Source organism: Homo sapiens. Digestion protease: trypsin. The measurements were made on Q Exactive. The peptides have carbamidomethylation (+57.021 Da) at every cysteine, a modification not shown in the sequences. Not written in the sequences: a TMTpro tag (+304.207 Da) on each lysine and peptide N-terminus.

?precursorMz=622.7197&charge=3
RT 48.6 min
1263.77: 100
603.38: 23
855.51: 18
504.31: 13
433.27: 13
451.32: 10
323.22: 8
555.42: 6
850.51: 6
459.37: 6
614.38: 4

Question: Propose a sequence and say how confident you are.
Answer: QAVPISVPRYK (prob. 99%)

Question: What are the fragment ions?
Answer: 433.27 is b1 | 504.31 is b2 | 603.38 is b3 | 614.38 is y2 | 850.51 is y4-NH3 | 1263.77 is y8